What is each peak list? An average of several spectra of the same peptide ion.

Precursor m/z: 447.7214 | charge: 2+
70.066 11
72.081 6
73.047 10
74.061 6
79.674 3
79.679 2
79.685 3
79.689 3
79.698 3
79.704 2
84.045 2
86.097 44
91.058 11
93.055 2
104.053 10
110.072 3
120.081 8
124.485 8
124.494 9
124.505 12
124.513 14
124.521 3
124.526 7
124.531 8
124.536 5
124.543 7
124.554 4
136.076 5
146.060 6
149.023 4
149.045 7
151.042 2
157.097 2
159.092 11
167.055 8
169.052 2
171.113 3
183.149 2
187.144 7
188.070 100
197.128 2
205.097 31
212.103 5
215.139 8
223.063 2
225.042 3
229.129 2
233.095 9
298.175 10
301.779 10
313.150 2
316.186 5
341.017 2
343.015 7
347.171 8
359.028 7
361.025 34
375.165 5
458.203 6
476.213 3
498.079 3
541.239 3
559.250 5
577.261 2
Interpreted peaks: 86.097 (immonium L/I), 205.097 (y1), 159.092 (immonium W), 70.066 (immonium P), 458.203 (b5-H2O), 74.061 (a1), 136.076 (immonium Y), 559.250 (b6-H2O), 375.165 (internal-PGGY), 212.103 (internal-PGG), 171.113 (a2), 476.213 (b5), 313.150 (b4), 577.261 (b6)
Peptide: TPGGYTIW, 0.99
Modified residues: none; Formula: C43H59N9O12; Share of listed intensity explained: 26%; Backbone bonds with an ion: 4 of 7; Protein: Colicin I receptor (cirA, P17315); Position in protein: 608-615; Order not fixed by the main ion series: T1-G4

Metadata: The sample material stems from Escherichia coli. MS2 fragmentation method: HCD.